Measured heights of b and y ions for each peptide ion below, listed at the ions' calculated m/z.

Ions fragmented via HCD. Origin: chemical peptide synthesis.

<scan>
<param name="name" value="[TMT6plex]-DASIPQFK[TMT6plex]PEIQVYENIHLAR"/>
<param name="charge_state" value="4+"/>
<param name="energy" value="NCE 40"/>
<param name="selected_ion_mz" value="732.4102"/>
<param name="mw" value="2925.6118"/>
<mz_values>175.119 246.156 248.653 345.197 359.240 362.217 416.234 496.299 503.266 508.270 609.383 616.350 673.398 713.403 721.924 723.426 786.445 841.462 842.987 852.469 907.017 956.551 988.530 1015.532 1043.586 1114.600 1156.142 1242.659 1345.788 1355.743 1581.838</mz_values>
<intensity_values>19.0 9.0 7.0 16.0 14.0 2.0 21.0 27.0 100.0 1.0 11.0 93.0 59.0 3.0 2.0 27.0 33.0 12.0 12.0 29.0 20.0 13.0 5.0 45.0 2.0 21.0 2.0 9.0 2.0 4.0 9.0</intensity_values>
<annotation>"y1" "y2" "y4²⁺" "b1" "y3" "y6²⁺" "b2" "y4" "b3" "y8²⁺" "y5" "b4" "b8²⁺" "b5" "b9²⁺" "y6" "b10²⁺" "b6" "b11²⁺" "y7" "b12²⁺" "b13²⁺" "b7" "y8" "y15²⁺" "y9" "y17²⁺" "y10" "b8" "y11" "y13"</annotation>
</scan>

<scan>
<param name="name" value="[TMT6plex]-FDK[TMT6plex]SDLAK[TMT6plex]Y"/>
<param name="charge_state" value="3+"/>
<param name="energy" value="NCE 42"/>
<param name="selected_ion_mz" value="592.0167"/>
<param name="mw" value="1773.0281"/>
<mz_values>182.081 377.239 425.265 492.266 526.295 539.339 582.837 610.376 618.355 641.892 699.406 723.460 838.487 925.519 1051.582 1235.704</mz_values>
<intensity_values>8.0 13.0 5.0 56.0 100.0 39.0 17.0 23.0 12.0 15.0 9.0 44.0 11.0 18.0 36.0 7.0</intensity_values>
<annotation>"y1" "b1" "b3²⁺" "b2" "b5²⁺" "y2" "b6²⁺" "y3" "b7²⁺" "y7²⁺" "y8²⁺" "y4" "y5" "y6" "b5" "b7"</annotation>
</scan>

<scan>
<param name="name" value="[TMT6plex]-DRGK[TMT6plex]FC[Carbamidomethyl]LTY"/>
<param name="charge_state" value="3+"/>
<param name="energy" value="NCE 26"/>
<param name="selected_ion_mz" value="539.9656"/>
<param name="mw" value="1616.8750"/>
<mz_values>182.081 251.153 283.129 345.197 458.292 531.827 558.320 637.350 668.384 718.908</mz_values>
<intensity_values>50.0 22.9 47.9 37.5 16.7 27.1 14.6 100.0 54.2 56.3</intensity_values>
<annotation>"y1" "b2²⁺" "y2" "b1" "b4²⁺" "b5²⁺" "b3" "y8²⁺" "b7²⁺" "b8²⁺"</annotation>
</scan>

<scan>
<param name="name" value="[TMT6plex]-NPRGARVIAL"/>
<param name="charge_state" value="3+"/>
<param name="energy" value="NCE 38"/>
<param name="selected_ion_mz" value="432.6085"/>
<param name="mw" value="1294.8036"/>
<mz_values>132.102 203.139 299.187 316.223 327.698 344.213 350.229 363.216 428.280 441.266 476.806 490.801 547.343 642.430 699.451 725.426</mz_values>
<intensity_values>89.5 47.4 42.1 18.4 5.3 100.0 7.9 18.4 2.6 15.8 42.1 10.5 5.3 5.3 34.2 2.6</intensity_values>
<annotation>"y1" "y2" "b3²⁺" "y3" "b4²⁺" "b1" "y7²⁺" "b5²⁺" "y8²⁺" "b2" "y9²⁺" "b7²⁺" "b8²⁺" "y6" "y7" "b5"</annotation>
</scan>

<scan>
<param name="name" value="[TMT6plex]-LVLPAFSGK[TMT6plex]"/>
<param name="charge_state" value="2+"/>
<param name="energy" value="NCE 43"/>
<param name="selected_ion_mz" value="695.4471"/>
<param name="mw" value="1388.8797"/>
<mz_values>343.254 376.276 433.297 442.323 520.329 555.407 667.398 723.497 738.435 835.488 948.572 1047.640</mz_values>
<intensity_values>100.0 10.0 14.0 74.0 15.0 20.0 9.0 2.0 5.0 30.0 5.0 2.0</intensity_values>
<annotation>"b1" "y1" "y2" "b2" "y3" "b3" "y4" "b5" "y5" "y6" "y7" "y8"</annotation>
</scan>

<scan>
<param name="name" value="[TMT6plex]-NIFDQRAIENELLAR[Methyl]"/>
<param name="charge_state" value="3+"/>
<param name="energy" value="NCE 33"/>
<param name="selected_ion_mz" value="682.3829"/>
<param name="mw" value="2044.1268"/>
<mz_values>189.135 260.172 344.213 373.256 457.297 486.340 502.280 604.366 658.862 663.878 715.883 719.393 721.392 729.425 780.404 836.946 858.468 893.488 929.007 971.552 1042.589</mz_values>
<intensity_values>11.0 1.0 4.0 1.0 4.0 3.0 4.0 3.0 3.0 100.0 1.0 43.0 3.0 3.0 4.0 3.0 2.0 2.0 2.0 1.0 2.0</intensity_values>
<annotation>"y1" "y2" "b1" "y3" "b2" "y4" "b6²⁺" "b3" "b9²⁺" "y11²⁺" "b10²⁺" "b4" "y12²⁺" "y6" "b11²⁺" "b12²⁺" "y7" "b13²⁺" "b14²⁺" "y8" "y9"</annotation>
</scan>

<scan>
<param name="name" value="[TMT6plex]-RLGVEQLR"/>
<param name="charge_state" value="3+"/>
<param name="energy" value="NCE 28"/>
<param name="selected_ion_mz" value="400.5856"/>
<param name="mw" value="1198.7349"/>
<mz_values>175.119 193.639 250.181 273.156 278.692 288.203 328.226 392.748 416.262 456.777 513.319 545.304 644.373 701.394 814.478 912.546</mz_values>
<intensity_values>53.0 12.0 4.0 2.0 5.0 13.0 5.0 58.0 37.0 100.0 61.0 60.0 9.0 11.0 4.0 5.0</intensity_values>
<annotation>"y1" "b1²⁺" "b2²⁺" "y4²⁺" "b3²⁺" "y2" "b4²⁺" "b5²⁺" "y3" "b6²⁺" "b7²⁺" "y4" "y5" "y6" "y7" "b6"</annotation>
</scan>

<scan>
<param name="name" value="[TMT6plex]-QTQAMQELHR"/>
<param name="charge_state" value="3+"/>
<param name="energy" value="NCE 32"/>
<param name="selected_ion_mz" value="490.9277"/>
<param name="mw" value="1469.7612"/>
<mz_values>156.593 175.119 213.135 312.178 341.685 358.229 407.205 425.262 442.724 459.276 554.305 587.335 658.372 682.363 789.413 813.404 884.441 917.471 1046.514 1159.598</mz_values>
<intensity_values>4.0 30.0 3.0 20.0 4.0 11.0 9.0 29.0 3.0 22.0 52.0 54.0 100.0 74.0 24.0 31.0 21.0 3.0 4.0 2.0</intensity_values>
<annotation>"y2²⁺" "y1" "y3²⁺" "y2" "y5²⁺" "b1" "y6²⁺" "y3" "y7²⁺" "b2" "y4" "b3" "b4" "y5" "b5" "y6" "y7" "b6" "b7" "b8"</annotation>
</scan>

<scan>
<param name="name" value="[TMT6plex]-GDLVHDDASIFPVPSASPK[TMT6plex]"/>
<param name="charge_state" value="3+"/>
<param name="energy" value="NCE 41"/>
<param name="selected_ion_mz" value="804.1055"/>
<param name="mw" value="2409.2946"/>
<mz_values>237.168 287.192 316.202 376.219 376.276 402.219 408.245 433.732 473.328 491.246 515.303 526.764 560.361 570.280 614.371 626.822 631.398 718.430 751.430 815.482 866.457 914.551 981.484 1011.604 1052.521 1139.553</mz_values>
<intensity_values>3.0 2.0 3.0 22.0 28.0 42.0 3.0 33.0 100.0 92.0 52.0 31.0 22.0 19.0 89.0 1.0 14.0 14.0 8.0 41.0 7.0 3.0 8.0 4.0 3.0 4.0</intensity_values>
<annotation>"y2²⁺" "b1" "y4²⁺" "b5²⁺" "y1" "b2" "y6²⁺" "b6²⁺" "y2" "b7²⁺" "b3" "b8²⁺" "y3" "b9²⁺" "b4" "b10²⁺" "y4" "y5" "b5" "y6" "b6" "y7" "b7" "y8" "b8" "b9"</annotation>
</scan>